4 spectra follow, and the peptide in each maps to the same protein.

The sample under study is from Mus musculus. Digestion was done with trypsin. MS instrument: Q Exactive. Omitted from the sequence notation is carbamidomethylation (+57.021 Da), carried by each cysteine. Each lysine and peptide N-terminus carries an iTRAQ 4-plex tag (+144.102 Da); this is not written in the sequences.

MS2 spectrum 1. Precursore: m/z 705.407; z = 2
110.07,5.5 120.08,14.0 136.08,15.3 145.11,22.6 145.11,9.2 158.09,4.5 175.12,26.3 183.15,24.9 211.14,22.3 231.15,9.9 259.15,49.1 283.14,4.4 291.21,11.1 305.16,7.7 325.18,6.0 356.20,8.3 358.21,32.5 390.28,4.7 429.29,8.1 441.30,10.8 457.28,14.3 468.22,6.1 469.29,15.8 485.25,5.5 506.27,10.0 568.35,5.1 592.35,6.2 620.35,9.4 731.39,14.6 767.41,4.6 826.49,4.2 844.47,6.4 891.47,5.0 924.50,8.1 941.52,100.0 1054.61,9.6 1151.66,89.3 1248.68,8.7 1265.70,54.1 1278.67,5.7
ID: NPLPIFVYFR - 99%
Annotated peaks: 175.12: y(1)+ +R, 485.25: y(3)+ +YF, 731.39: y(5)+ +FV, 844.47: y(6)+ +I, 941.52: y(7)+ +P, 1054.61: y(8)+ +L, 1151.66: y(9)+ +P, 259.15: b(1)+ +N, 356.20: b(2)+ +P, 469.29: b(3)+ +L, 826.49: b(6)+ +PIF, 158.09: y(1)-NH3+, 305.16: y(2)-NH3+, 468.22: y(3)-NH3+, 924.50: y(7)-NH3+, 231.15: a(1)+, 441.30: a(3)+, 183.15: int(PL-CO), 211.14: int(PL), 358.21: int(PIF), 457.28: int(PIFV), 568.35: int(PLPIF), 620.35: int(PIFVY), 767.41: int(PIFVYF), 120.08: immonium F, 136.08: immonium Y

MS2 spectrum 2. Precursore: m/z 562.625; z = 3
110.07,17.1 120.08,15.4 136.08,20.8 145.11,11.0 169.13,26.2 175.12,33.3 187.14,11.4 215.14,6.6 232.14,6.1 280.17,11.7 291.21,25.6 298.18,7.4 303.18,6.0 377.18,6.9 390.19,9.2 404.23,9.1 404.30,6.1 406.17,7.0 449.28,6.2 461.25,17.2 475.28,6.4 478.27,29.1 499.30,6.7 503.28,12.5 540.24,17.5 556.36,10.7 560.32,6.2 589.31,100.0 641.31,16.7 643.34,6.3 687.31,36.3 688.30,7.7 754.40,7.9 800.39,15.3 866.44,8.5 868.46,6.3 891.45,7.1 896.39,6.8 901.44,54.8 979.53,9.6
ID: SATGQPVTIFYSDR - 99%
Annotated peaks: 175.12: y(1)+ +R, 377.18: y(3)+ +SD, 540.24: y(4)+ +Y, 687.31: y(5)+ +F, 800.39: y(6)+ +I, 901.44: y(7)+ +T, 232.14: b(1)+ +S, 303.18: b(2)+ +A, 404.23: b(3)+ +T, 461.25: b(4)+ +G, 589.31: b(5)+ +Q, 868.46: b(8)-H2O+, 187.14: int(TI-CO), 215.14: int(TI), 280.17: int(PVT-H2O), 298.18: int(PVT), 120.08: immonium F, 136.08: immonium Y, 145.11: intact tag

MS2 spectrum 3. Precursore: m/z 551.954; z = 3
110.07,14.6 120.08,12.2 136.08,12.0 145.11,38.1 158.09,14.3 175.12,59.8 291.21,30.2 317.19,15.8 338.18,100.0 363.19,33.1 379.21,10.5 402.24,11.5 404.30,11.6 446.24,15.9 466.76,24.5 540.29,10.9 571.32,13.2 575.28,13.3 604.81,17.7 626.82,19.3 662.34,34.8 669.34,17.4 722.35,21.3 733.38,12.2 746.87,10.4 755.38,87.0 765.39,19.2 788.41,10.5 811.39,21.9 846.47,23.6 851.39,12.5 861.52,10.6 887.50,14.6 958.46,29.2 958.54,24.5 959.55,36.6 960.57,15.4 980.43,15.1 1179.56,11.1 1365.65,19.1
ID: WAKEEFEEAAR - 99%
Annotated peaks: 175.12: y(1)+ +R, 317.19: y(3)+ +AA, 446.24: y(4)+ +E, 575.28: y(5)+ +E, 722.35: y(6)+ +F, 851.39: y(7)+ +E, 980.43: y(8)+ +E, 626.82: y(9)++ +K, 662.34: y(10)++ +A, 402.24: b(4)++, 466.76: b(5)++ +E, 540.29: b(6)++ +F, 604.81: b(7)++ +E, 669.34: b(8)++ +E, 158.09: y(1)-NH3+, 120.08: immonium F, 145.11: intact tag

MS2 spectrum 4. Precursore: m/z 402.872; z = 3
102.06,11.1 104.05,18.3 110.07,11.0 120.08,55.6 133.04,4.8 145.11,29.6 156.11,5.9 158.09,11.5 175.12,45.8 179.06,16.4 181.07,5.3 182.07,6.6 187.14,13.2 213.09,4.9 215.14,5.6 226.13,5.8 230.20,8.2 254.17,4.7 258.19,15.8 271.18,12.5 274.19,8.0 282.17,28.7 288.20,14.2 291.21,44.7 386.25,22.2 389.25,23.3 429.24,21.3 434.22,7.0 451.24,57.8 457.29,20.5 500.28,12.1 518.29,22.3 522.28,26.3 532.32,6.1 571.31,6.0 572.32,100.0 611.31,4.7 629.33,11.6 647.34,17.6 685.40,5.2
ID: HFMEETLR - 99%
Annotated peaks: 175.12: y(1)+ +R, 288.20: y(2)+ +L, 389.25: y(3)+ +T, 518.29: y(4)+ +E, 647.34: y(5)+ +E, 282.17: b(1)+ +H, 429.24: b(2)+ +F, 158.09: y(1)-NH3+, 271.18: y(2)-NH3+, 500.28: y(4)-H2O+, 629.33: y(5)-H2O+, 254.17: a(1)+, 187.14: int(TL-CO), 215.14: int(TL), 102.06: immonium E, 104.05: immonium M, 110.07: immonium H, 120.08: immonium F, 145.11: intact tag

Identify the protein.
Hyaluronidase-5 (Hyal5, Q812F3).

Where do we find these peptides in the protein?
SATGQPVTIFYSDR (82-95), WAKEEFEEAAR (186-196), HFMEETLR (197-204), NPLPIFVYFR (296-305).

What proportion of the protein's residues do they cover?
That is 43 of 526 residues, so 8%.